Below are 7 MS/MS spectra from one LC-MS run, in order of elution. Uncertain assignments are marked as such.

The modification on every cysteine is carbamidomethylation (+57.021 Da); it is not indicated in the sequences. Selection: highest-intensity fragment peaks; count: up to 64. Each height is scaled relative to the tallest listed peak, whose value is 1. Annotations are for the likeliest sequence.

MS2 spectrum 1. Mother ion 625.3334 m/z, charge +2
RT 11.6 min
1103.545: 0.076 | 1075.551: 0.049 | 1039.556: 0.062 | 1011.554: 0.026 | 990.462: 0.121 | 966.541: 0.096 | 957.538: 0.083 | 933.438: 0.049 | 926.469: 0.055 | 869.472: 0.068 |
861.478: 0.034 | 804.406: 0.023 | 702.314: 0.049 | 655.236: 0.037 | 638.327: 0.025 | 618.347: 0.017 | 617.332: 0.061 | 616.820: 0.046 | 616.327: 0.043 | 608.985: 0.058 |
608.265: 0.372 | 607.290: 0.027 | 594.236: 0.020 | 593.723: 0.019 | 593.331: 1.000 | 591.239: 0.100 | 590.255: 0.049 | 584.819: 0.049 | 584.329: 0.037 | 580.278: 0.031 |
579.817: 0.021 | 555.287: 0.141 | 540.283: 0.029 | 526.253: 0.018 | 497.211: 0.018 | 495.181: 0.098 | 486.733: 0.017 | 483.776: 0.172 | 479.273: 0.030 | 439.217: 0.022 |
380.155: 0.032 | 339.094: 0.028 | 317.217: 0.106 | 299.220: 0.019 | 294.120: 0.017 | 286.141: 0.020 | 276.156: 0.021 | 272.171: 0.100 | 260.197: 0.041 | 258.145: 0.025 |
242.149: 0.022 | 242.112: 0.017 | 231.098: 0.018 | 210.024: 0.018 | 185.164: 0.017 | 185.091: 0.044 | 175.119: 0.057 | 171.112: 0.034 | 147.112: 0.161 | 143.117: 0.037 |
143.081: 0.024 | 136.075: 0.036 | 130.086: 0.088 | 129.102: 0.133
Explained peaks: y(1) 147.11, y(2) 260.20, y(3) 317.22, y(6) 618.35, b(8) 804.41, b(9) 933.44, b(10) 990.46, b(11) 1103.55, y(1)-18 129.10, y(1)-17 130.09, y(11)-18 1075.55, b(10)-64 926.47, b(10)-18^2 486.73, b(11)-64 1039.56, a(3) 299.22, precursor-64^2 593.33, precursor-18^2 616.33, precursor-17^2 616.82
Sequences that fit:
#1 RAVAM[Oxidation]SATEGLK, 0.65

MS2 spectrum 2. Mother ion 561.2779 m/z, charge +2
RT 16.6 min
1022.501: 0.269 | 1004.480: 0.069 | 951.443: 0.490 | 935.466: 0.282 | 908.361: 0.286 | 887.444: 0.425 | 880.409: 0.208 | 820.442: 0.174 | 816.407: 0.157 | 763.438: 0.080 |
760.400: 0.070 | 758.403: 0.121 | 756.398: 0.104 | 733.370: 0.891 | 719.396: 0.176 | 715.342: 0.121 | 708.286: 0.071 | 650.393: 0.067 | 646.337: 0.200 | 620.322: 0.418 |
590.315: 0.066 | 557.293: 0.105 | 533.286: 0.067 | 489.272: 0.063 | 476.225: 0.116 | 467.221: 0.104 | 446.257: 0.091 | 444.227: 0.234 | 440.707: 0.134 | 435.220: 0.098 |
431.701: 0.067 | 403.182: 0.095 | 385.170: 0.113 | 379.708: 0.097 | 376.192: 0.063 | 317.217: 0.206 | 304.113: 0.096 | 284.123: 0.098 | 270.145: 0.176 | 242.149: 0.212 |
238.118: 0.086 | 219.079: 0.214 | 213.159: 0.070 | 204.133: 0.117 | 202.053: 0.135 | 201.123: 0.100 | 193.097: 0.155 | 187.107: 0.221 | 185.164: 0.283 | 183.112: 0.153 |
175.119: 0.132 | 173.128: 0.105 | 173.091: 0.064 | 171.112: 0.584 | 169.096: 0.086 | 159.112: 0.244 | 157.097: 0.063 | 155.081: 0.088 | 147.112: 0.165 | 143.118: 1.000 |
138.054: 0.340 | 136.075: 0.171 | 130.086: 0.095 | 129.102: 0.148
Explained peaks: y(1) 147.11, y(3) 317.22, y(4) 446.26, y(6) 646.34, y(7) 733.37, y(8) 880.41, y(8)^2 440.71, y(9) 951.44, b(2) 171.11, b(3) 242.15, y(1)-18 129.10, y(1)-17 130.09, y(5)-18 557.29, y(8)-64 816.41, y(8)-18^2 431.70, y(9)-64 887.44, y(9)-18^2 467.22, a(2) 143.12
Sequences that fit:
#1 AVAM[Oxidation]SAT[Formyl]EGLK, 0.70
#2 AVAM[Oxidation]S[Formyl]ATEGLK, 0.20
Positional isomers that this scan does not fully resolve.

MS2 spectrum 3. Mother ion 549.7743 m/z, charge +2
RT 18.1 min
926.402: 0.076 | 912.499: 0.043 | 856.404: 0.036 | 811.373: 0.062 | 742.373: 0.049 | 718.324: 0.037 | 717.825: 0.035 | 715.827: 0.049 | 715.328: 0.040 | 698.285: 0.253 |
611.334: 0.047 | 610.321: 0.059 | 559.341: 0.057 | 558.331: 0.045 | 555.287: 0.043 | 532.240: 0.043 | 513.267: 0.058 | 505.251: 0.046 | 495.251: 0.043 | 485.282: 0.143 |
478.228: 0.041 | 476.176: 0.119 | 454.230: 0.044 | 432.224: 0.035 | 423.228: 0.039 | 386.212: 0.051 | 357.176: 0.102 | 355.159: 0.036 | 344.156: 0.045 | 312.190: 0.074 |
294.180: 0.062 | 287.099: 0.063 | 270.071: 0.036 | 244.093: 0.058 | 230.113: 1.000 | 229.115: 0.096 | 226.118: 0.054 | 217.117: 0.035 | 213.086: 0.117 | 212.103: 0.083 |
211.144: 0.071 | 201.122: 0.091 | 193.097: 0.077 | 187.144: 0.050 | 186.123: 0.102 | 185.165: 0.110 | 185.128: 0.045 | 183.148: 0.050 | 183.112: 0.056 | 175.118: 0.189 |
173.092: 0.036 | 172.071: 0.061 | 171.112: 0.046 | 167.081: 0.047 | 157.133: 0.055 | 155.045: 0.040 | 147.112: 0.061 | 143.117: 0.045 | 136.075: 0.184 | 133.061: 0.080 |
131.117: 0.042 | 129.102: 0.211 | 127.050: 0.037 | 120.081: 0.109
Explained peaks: y(1) 133.06, y(2) 230.11, y(3) 344.16, y(5) 532.24, y(7) 742.37, b(2) 229.12, b(3) 357.18, b(4) 454.23, y(2)-18 212.10, y(2)-17 213.09, a(2) 201.12, int PLT-18 294.18, int PLT 312.19, int PLTSN 513.27, int PLTSNP 610.32
Sequences that fit:
#1 LDQPLTSNPN, 0.99

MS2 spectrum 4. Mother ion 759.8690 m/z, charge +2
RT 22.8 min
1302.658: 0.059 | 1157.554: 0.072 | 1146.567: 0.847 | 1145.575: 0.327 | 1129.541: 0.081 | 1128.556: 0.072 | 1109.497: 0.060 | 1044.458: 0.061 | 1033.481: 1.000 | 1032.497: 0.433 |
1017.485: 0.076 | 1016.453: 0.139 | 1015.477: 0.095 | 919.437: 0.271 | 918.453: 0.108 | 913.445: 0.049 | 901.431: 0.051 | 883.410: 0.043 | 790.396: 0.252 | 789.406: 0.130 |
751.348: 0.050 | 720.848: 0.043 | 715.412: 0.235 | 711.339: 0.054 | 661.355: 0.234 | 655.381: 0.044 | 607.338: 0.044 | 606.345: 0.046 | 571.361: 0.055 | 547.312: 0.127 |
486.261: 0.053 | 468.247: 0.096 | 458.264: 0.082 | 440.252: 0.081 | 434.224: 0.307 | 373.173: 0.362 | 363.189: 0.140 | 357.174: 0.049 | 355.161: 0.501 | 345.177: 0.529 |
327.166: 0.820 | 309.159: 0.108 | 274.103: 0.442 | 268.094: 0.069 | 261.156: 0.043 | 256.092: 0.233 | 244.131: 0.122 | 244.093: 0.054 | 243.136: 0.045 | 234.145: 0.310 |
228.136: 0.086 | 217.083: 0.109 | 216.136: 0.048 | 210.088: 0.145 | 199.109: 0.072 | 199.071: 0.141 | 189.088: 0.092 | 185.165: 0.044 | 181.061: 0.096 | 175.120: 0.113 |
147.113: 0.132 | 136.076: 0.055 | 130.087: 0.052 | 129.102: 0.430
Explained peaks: y(1) 147.11, y(2) 234.15, y(3) 363.19, y(4) 434.22, y(5) 547.31, y(6) 661.36, y(7) 790.40, y(8) 919.44, y(9) 1033.48, y(10) 1146.57, y(12) 1302.66, b(2) 217.08, b(3) 274.10, b(4) 373.17, b(5) 486.26, y(1)-18 129.10, y(1)-17 130.09, y(2)-18 216.14, y(3)-18 345.18, y(8)-18 901.43, y(9)-18 1015.48, y(9)-17 1016.45, y(10)-18 1128.56, y(10)-17 1129.54, b(2)-18 199.07, b(3)-18 256.09, b(4)-18 355.16, b(5)-18 468.25, b(7)-18 711.34, a(2) 189.09, a(5) 458.26, precursor-17^2 751.35, int IN 228.14, int NE 244.09, int SGV 244.13
Sequences that fit:
#1 ESGVINEQ[Deamidated]NLAESK, 0.45
#2 ESGVINEQ[Deamidated]NIAESK, 0.45
#3 ESGVINEQN[Deamidated]LAESK, 0.05

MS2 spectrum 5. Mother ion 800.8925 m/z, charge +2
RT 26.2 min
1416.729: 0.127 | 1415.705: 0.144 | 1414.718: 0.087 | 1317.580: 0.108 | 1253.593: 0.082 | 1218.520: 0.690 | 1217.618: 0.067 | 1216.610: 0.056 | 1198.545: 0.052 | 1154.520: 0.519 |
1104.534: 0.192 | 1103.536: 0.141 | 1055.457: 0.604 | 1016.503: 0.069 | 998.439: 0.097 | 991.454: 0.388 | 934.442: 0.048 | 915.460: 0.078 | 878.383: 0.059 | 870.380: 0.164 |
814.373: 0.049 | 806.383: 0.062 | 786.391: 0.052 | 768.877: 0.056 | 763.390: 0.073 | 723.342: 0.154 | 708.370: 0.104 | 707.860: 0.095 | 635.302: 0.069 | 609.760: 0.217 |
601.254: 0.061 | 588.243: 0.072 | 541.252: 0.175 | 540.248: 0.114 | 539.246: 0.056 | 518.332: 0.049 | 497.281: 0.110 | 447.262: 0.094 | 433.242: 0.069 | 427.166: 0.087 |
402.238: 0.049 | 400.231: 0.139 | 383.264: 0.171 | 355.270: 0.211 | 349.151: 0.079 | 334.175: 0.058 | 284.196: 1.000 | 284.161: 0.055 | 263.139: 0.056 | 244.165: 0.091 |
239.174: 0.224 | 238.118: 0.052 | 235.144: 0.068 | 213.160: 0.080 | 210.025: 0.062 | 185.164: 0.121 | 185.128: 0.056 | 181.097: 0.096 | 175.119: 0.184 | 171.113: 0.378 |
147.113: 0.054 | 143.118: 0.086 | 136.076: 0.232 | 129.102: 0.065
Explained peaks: y(1) 175.12, y(4) 400.23, y(5) 497.28, y(7) 723.34, y(8) 870.38, y(9) 998.44, y(10) 1055.46, y(11) 1218.52, y(11)^2 609.76, y(12) 1317.58, b(2) 171.11, b(3) 284.20, b(4) 383.26, y(8)-64 806.38, y(9)-64 934.44, y(10)-64 991.45, y(11)-64 1154.52, y(11)-17^2 601.25, y(12)-64 1253.59, a(2) 143.12, a(4) 355.27, int AL 185.13, int LV-28 185.16, int LV 213.16, int VY-28 235.14, int VY 263.14, int YGQ 349.15, int LVYG 433.24, int ALVY 447.26, imm. Y 136.08
Sequences that fit:
#1 VALVYGQM[Oxidation]N[Ammonia-loss]EPPGAR, 0.75

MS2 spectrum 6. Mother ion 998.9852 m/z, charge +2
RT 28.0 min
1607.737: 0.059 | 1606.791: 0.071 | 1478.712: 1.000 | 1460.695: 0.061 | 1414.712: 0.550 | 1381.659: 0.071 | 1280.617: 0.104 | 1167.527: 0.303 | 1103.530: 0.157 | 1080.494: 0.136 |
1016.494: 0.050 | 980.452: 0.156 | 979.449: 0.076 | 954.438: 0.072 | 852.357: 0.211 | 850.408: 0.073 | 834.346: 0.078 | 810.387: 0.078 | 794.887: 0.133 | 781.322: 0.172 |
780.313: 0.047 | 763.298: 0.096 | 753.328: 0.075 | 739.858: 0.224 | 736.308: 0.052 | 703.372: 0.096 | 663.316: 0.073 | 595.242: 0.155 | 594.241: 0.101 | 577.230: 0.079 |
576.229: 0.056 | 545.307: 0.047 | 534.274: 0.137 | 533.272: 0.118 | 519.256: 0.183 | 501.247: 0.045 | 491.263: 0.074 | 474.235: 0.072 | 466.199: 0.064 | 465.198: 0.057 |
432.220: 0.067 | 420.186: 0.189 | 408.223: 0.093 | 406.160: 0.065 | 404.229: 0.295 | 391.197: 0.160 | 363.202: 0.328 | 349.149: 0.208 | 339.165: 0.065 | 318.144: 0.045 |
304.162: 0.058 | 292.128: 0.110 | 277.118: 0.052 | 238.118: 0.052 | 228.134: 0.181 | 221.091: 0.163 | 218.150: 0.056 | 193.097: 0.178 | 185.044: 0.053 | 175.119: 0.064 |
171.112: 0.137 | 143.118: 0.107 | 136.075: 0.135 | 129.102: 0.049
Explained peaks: y(1) 175.12, y(2) 304.16, y(3) 432.22, y(4) 545.31, y(6) 703.37, y(7) 850.41, y(8) 979.45, y(9) 1080.49, y(10) 1167.53, y(11) 1280.62, y(12) 1381.66, y(13) 1478.71, y(13)^2 739.86, b(2) 171.11, b(3) 228.13, b(4) 391.20, b(5) 519.26, y(9)-64 1016.49, y(10)-64 1103.53, y(13)-64 1414.71, y(13)-18 1460.70, y(14)-18^2 794.89, b(5)-18 501.25, a(2) 143.12, a(4) 363.20, a(5) 491.26, int GY-28 193.10, int GY 221.09, int YQ 292.13, int GYQ 349.15, imm. Y 136.08
Sequences that fit:
#1 AVGYQPTLSTEM[Oxidation]GTLQER, 0.99

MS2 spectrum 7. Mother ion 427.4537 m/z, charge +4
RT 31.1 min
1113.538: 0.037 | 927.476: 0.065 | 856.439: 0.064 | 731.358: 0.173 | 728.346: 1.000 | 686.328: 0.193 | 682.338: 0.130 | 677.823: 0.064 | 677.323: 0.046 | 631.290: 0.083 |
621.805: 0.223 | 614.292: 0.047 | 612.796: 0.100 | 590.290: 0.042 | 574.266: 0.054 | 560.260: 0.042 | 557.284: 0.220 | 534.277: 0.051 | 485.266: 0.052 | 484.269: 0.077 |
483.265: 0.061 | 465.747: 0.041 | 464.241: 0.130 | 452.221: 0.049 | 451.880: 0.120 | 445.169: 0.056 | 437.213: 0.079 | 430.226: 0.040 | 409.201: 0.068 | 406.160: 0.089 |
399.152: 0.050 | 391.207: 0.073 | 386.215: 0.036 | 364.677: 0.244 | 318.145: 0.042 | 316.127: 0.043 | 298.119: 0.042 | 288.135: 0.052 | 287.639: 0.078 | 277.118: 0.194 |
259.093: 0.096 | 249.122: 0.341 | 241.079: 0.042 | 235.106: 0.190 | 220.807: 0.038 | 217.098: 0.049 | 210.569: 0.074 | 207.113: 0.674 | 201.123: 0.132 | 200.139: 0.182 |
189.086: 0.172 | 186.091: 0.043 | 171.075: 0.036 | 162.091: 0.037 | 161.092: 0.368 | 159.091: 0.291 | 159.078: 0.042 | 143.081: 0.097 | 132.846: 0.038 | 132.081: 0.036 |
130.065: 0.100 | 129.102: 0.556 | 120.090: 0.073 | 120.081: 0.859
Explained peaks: y(3) 437.21, y(4) 574.27, y(4)^2 287.64, y(5) 631.29, y(6) 728.35, y(6)^2 364.68, y(7) 856.44, y(8) 927.48, y(8)^2 464.24, y(9) 1113.54, y(9)^2 557.28, y(10)^2 621.81, y(11)^2 686.33, b(2) 189.09, y(10)-18^2 612.80, y(11)-18^2 677.32, y(11)-17^2 677.82, b(2)-18 171.08, b(3)-18 318.15, a(2) 161.09, int AK 200.14, int SF-28 207.11, int SF-18 217.10, int SF 235.11, int EE-18 241.08, int FE-28 249.12, int EE 259.09, int FE 277.12, int EW-28 288.14, int EW-18 298.12, int EW 316.13, int WAK 386.22, int FEE 406.16, int EEW 445.17, imm. F 120.08, imm. W 159.09
Sequences that fit:
#1 TSFEEWAKPGHFS[Formyl]R, 0.85

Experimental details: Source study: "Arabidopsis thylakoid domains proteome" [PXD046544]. The sample analysed here came from Arabidopsis thaliana. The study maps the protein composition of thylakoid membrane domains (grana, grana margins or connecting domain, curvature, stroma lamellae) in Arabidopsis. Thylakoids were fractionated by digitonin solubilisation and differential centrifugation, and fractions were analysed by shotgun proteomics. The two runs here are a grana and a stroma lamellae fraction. Thylakoids from rosettes solubilised with digitonin, fractions pelleted by differential centrifugation; short SDS-PAGE, in-gel trypsin digestion; C18 nanoLC 60 min gradient, Q Exactive HF data-dependent MS/MS, iRT peptides spiked. Recorded for this sample: strain: Col-0; genotype: wild type; material: thylakoid stroma lamellae fraction. Digestion was done with trypsin. The experiment used HCD for fragmentation.